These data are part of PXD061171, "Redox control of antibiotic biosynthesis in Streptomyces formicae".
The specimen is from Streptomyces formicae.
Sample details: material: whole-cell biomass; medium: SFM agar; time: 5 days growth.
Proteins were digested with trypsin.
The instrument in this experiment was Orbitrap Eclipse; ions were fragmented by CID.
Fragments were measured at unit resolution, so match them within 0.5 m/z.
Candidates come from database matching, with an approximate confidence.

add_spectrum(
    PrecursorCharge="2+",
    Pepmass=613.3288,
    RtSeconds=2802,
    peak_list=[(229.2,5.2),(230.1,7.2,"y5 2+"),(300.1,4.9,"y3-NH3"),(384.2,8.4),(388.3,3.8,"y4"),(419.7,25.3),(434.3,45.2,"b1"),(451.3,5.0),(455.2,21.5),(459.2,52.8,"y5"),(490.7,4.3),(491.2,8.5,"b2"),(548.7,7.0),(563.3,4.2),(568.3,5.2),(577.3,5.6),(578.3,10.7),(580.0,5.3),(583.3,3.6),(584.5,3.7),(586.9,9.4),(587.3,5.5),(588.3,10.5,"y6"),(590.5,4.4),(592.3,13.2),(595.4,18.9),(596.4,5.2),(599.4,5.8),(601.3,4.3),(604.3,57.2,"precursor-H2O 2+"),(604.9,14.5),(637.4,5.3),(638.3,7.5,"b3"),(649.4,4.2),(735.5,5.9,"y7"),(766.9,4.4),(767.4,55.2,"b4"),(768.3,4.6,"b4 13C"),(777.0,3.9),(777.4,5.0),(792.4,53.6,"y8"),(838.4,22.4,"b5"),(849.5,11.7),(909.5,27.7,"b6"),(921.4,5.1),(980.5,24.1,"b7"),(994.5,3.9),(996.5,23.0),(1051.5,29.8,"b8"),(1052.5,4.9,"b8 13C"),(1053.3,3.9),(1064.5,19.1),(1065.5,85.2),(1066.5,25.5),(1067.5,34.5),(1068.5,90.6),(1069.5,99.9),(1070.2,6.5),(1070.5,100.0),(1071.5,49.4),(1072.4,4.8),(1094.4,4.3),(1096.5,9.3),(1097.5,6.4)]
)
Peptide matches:
#1 (tmtpro)-EGFEAAAAR (secure)
Modifications: a TMTpro tag on the N-terminus | Calculated mass: 1224.6423 Da | Precursor error: +0.6 ppm | Explained intensity: 35% | Protein's organism: Streptomyces formicae